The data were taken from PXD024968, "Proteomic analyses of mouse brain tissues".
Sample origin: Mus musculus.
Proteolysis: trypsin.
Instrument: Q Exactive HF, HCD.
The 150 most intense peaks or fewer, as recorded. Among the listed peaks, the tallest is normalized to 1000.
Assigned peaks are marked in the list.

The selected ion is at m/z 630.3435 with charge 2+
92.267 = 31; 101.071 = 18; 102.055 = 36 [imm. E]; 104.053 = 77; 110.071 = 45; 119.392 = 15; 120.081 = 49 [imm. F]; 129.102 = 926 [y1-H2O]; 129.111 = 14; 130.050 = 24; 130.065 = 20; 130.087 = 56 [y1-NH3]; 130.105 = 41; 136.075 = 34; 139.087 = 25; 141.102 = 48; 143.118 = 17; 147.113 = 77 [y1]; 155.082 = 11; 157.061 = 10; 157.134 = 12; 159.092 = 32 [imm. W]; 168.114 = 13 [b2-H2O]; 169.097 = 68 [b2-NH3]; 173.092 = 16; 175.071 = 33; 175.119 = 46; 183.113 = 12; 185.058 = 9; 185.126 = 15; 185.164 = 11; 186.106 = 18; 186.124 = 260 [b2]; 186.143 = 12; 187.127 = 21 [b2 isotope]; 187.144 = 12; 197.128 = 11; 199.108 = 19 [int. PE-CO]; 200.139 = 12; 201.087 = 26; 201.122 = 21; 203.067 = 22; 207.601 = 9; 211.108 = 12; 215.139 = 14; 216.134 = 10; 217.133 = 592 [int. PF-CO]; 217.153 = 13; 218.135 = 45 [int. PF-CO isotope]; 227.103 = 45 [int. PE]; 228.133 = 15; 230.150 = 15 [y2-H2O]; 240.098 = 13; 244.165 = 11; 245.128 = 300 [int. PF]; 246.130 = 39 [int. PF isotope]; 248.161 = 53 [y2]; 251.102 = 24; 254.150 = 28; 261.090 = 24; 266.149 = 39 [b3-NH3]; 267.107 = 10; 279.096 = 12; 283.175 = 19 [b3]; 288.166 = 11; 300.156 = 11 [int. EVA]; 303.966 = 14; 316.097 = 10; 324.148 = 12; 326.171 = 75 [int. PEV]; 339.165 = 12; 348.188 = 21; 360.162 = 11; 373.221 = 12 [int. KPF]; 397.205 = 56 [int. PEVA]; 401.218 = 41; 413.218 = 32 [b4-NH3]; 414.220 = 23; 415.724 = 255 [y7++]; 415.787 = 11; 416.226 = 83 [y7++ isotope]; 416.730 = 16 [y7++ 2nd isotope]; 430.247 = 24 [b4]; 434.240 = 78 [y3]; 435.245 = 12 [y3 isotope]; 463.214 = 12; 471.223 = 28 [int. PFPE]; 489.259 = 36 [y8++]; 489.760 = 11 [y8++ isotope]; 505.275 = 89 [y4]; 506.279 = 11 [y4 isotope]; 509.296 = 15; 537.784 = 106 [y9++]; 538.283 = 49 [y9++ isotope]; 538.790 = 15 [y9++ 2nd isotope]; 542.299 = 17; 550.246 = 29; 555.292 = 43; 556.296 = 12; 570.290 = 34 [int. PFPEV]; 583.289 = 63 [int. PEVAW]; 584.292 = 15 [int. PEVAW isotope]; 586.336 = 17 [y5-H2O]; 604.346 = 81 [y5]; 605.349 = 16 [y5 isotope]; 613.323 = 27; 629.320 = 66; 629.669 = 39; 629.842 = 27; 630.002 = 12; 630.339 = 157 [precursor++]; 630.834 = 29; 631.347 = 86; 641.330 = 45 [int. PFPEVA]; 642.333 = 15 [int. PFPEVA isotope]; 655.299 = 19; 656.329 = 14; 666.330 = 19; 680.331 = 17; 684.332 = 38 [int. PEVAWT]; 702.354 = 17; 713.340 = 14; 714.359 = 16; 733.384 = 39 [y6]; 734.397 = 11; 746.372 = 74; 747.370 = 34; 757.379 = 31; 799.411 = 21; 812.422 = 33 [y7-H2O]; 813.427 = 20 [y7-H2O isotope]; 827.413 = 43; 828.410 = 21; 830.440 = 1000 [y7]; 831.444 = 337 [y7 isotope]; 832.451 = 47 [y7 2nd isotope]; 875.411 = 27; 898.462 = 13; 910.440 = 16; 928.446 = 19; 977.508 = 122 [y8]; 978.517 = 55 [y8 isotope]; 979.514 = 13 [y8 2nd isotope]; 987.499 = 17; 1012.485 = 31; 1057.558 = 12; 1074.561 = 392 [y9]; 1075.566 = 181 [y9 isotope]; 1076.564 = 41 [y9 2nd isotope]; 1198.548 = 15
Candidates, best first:
#1 GKPFPEVAWTK (prob. 99%)
Modifications: none
Calculated monoisotopic mass: 1258.6710 Da
Mass error: +1.1 ppm
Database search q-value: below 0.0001
Precursor neutral mass: 1258.672 Da
Probable co-eluting peptide: DSMEVQWHEPVSDGGSK (3+, m/z 629.95): b2 203.067, y4 348.188, y5 463.214, y6 550.246, y8 746.372, y9 875.411, y11 1198.548